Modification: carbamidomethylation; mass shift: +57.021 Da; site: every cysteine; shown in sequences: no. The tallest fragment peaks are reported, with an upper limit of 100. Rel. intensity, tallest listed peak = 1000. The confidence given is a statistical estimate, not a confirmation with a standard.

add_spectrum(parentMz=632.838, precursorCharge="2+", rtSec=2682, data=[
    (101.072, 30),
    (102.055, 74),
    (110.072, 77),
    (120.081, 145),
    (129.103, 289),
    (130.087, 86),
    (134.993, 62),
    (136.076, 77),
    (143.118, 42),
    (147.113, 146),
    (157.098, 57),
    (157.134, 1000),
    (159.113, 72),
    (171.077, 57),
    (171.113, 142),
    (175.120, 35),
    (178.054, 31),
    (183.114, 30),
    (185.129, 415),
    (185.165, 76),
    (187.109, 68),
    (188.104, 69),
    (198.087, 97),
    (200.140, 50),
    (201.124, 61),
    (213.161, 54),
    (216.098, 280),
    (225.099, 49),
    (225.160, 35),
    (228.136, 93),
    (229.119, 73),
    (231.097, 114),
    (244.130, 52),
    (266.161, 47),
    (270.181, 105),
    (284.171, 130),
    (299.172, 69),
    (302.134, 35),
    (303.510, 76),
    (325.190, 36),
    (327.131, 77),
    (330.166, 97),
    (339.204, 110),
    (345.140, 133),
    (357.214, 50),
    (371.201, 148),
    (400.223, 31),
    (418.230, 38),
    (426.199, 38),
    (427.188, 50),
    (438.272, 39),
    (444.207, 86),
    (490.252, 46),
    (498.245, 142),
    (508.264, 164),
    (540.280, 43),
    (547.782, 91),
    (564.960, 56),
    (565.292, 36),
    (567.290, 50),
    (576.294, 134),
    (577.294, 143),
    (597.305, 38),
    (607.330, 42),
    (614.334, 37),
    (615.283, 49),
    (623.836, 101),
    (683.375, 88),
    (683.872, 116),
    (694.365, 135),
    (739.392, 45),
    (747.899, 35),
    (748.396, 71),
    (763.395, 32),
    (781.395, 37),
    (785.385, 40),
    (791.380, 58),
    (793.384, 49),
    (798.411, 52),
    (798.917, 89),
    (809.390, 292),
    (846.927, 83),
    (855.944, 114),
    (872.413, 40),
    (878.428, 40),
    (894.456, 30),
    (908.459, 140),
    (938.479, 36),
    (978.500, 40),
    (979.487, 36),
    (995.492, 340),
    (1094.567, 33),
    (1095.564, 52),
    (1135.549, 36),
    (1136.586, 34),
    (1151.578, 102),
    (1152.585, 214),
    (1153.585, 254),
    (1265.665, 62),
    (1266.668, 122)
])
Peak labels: y9 995.492, y7 809.390, y1-H2O 129.103, y4 508.264, y3 371.201, y1 147.113, b2 171.113, y9(2+) 498.245, y8 908.459, y6 694.365, y11(2+) 576.294, y2 284.171, b4-H2O 339.204, b3 270.181, y11 1151.578, precursor-H2O(2+) 623.836, y10(2+) 547.782, y1-NH3 130.087, imm H 110.072, y7-H2O 791.380, internal-GVS 244.130, b4 357.214, y11-H2O(2+) 567.290, y2-H2O 266.161, y4-H2O 490.252, b8-H2O 739.392, y5 607.330, a2 143.118, b5-H2O 438.272, internal-SVD 302.134, y10 1094.567
Matches:
1. LGVSVDSVHSHK - 99%
Modifications: none
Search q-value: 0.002
Protein: Peroxiredoxin (KB449_19470, A0ABT6TJY9)
Protein positions: 73-84
Neutral mass: 1263.661 Da
Cleavage: one end was not made by the enzyme
Residues whose order the peaks leave open: none

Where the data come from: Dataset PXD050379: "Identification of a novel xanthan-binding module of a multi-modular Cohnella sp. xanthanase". The biological source of the sample is Cohnella sp. Culture supernatants in LDS buffer, short NuPAGE run, in-gel trypsin digestion; nanoLC C18 110 min gradient on Q Exactive HF-X, positive DDA HCD; MaxQuant LFQ. The proteins underwent trypsin digestion. The experiment used HCD for fragmentation.